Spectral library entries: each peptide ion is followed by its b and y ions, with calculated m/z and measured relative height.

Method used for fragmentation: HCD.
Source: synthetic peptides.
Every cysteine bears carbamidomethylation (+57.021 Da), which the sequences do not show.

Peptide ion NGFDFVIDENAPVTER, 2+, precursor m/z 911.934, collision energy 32
(172.0717 23%) b2
(175.1190 17%) y1
(304.1616 6%) y2
(319.1401 29%) b3
(405.2092 13%) y3
(434.1670 31%) b4
(504.2776 2%) y4
(581.2354 11%) b5
(601.3304 47%) y5
(672.3675 18%) y6
(680.3038 8%) b6
(786.4105 26%) y7
(793.3879 2%) b7
(915.4531 42%) y8
(1030.4800 74%) y9
(1143.5641 100%) y10
(1222.5375 1%) b11
(1242.6324 38%) y11
(1389.7009 15%) y12
(1504.7278 16%) y13

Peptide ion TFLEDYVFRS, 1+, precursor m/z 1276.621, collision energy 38
(249.1234 100%) b2
(262.1510 21%) y2
(362.2074 28%) b3
(409.2194 16%) y3
(491.2500 13%) b4
(508.2878 10%) y4
(606.2770 26%) b5
(671.3511 89%) y5
(769.3403 10%) b6
(786.3781 14%) y6
(1028.5048 2%) y8
(1171.5782 4%) b9

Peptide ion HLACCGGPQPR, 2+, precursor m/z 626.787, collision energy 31
(251.1503 58%) b2
(272.1717 4%) y2
(322.1874 3%) b3
(497.2831 2%) y4
(558.2579 2%) y10++
(611.3260 3%) y6
(771.3566 9%) y7
(931.3873 25%) y8
(981.4030 3%) b9
(1002.4244 100%) y9
(1115.5084 26%) y10

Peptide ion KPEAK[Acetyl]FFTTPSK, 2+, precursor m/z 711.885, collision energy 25
(147.1128 10%) y1
(226.1550 24%) b2
(234.1448 5%) y2
(331.1976 90%) y3
(355.1976 6%) b3
(426.2347 4%) b4
(432.2453 14%) y4
(533.2930 9%) y5
(596.3402 10%) b5
(638.8323 4%) b11++
(647.8375 100%) y11++
(680.3614 12%) y6
(743.4086 7%) b6
(827.4298 16%) y7
(890.4771 9%) b7
(991.5247 11%) b8
(997.5353 7%) y8
(1068.5724 16%) y9
(1092.5724 55%) b9
(1197.6150 27%) y10
(1276.6572 6%) b11
(1294.6677 35%) y11

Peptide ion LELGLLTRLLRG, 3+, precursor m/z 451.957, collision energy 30
(243.1339 14%) b2
(414.7743 3%) y7++
(471.3164 2%) y8++
(499.8271 30%) y9++
(556.3691 100%) y10++
(620.8904 45%) y11++

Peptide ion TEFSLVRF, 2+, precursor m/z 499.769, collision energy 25
(166.0863 19%) y1
(231.0975 77%) b2
(322.1874 7%) y2
(378.1660 8%) b3
(384.7238 11%) y6++
(417.2294 5%) b7++
(421.2558 12%) y3
(449.2451 2%) y7++
(465.1980 1%) b4
(534.3398 10%) y4
(578.2820 3%) b5
(621.3719 33%) y5
(768.4403 100%) y6
(833.4516 2%) b7
(897.4828 3%) y7